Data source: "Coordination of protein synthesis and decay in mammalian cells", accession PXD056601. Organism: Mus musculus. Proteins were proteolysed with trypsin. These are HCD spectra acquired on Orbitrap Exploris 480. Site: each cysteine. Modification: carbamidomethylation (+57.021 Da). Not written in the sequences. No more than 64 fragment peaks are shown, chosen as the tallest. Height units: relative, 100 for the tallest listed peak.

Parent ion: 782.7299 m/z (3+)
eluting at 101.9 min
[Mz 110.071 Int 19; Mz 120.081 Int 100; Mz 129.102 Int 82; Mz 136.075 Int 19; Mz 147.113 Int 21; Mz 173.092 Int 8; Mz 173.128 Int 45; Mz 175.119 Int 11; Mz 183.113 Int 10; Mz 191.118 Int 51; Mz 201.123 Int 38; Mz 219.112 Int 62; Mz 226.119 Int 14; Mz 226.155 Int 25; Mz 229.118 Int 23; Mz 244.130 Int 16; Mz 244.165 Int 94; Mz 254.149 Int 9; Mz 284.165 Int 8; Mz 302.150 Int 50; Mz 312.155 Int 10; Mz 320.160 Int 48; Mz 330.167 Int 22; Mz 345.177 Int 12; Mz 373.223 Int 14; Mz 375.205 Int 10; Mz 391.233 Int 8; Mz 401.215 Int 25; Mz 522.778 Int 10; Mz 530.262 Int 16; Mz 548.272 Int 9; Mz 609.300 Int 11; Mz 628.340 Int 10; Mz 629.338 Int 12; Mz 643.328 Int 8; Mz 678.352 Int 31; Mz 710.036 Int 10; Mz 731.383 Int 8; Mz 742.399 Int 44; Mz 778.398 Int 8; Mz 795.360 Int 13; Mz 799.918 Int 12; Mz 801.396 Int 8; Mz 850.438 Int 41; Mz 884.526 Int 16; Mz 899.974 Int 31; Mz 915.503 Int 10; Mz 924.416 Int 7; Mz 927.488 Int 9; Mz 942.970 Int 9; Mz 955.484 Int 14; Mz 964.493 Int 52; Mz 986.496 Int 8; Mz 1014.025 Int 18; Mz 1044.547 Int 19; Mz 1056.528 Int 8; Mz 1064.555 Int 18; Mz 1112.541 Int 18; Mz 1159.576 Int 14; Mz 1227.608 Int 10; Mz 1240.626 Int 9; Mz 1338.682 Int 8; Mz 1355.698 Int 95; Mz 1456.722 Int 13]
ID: FATVEVTDKPVDEALREAMPK
Match probability: 0.90
Mods: none; Calculated mass: 2345.1937 Da; Backbone bonds with an ion: 15 of 20; Stretches of unproven order: F1-A2, P10-V11, A14-L15, R16-A18
Fragment annotation: imm F (120.081), y1-H2O (129.102), y1 (147.113), int(AT) (173.092), int(TV-CO) (173.128), int(TV-H2O) (183.113), a2 (191.118), int(TV) (201.123), b2 (219.112), y2-H2O (226.155), int(VE) (229.118), int(DK) (244.130), y2 (244.165), b3-H2O (302.150), int(PVD) (312.155), b3 (320.160), int(TVE) (330.167), int(TDK) (345.177), y3 (375.205), b4-H2O (401.215), y9++ (522.778), b5-H2O (530.262), b5 (548.272), y12++ (678.352), y19+++ (710.036), y6 (731.383), y13++ (742.399), y14++ (799.918), y15++ (850.438), y16++ (899.974), y8 (915.503), y17-H2O++ (955.484), y17++ (964.493), b18++ (986.496), y18++ (1014.025), y9 (1044.547), y19++ (1064.555), y10 (1159.576), y11-H2O (1240.626), y12-NH3 (1338.682), y12 (1355.698)